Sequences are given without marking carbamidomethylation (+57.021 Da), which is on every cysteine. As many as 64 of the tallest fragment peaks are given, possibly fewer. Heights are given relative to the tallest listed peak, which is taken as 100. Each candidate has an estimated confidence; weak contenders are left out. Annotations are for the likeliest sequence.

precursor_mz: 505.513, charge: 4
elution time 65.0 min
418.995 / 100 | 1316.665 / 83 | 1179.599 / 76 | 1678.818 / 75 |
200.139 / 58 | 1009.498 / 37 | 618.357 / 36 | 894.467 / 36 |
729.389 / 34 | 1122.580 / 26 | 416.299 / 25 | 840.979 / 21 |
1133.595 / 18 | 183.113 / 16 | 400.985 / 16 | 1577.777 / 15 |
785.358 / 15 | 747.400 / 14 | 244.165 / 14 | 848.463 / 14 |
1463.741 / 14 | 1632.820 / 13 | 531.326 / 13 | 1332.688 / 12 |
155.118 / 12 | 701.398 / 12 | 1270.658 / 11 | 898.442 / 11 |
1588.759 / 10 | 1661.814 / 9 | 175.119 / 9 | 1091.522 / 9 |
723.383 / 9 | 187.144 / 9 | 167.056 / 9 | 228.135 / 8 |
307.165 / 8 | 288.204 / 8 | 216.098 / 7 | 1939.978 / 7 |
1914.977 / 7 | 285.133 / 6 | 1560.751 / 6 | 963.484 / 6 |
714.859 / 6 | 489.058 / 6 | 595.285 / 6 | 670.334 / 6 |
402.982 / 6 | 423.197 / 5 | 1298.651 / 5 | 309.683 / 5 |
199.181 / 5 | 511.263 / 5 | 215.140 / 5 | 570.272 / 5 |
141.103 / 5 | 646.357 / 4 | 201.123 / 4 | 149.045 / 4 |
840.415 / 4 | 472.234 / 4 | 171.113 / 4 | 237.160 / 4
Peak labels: 175.119: y1+ +R; 288.204: y2+ +L; 416.299: y3+ +K; 531.326: y4+ +D; 618.357: y5+ +S; 309.683: y5++; 747.400: y6+ +T(fo); 894.467: y7+ +F; 1009.498: y8+ +D; 1122.580: y9+ +L; 1179.599: y10+ +G; 1316.665: y11+ +H; 1463.741: y12+ +F; 1577.777: y13+ +N; 1678.818: y14+ +T; 228.135: b2+ +NL; 729.389: y6-H2O+; 1298.651: y11-H2O+; 1560.751: y13-NH3+; 200.139: a2+; 171.113: int. GL; 187.144: int. LT-CO; 215.140: int. LT; 216.098: int. TN; 285.133: int. FH; 423.197: int. HGLD
Rank 1: NLLTNFHGLDFT(fo)SDKLR (prob. 85%)
Mods: formylation on T12; Molecular formula: C90H139N25O28; Calculated mass: 2018.0221 Da; Share of listed intensity explained: 59%; Bond coverage: 15 of 16; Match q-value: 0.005; Protein match: Small ribosomal subunit protein eS1 (RPS1, P40910); Taxon: Candida albicans

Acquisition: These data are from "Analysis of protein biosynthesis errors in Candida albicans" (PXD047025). The sample analysed here came from Candida albicans. The study develops mass spectrometry and bioinformatics pipelines to detect low-level amino acid misincorporation across the Candida albicans proteome. It compares a wild-type strain with an engineered strain that misincorporates leucine at high levels at CUG codons. Each lysate was split into 8 gel fractions, and the fractions were reinjected using exclusion lists. Glass-bead lysis, then 12% SDS-PAGE with 8 gel fractions per lane and in-gel tryptic digestion. C18 nanoLC with a 92 min gradient on a Q Exactive, DDA top-10 HCD. Reinjections used exclusion lists of the most abundant peptides. Conditions of this sample: strain: T0; genotype: wild type; material: cells; medium: YPD; time: exponential phase (OD 1.0-1.5). Digestion protease: trypsin. The data come from Q Exactive.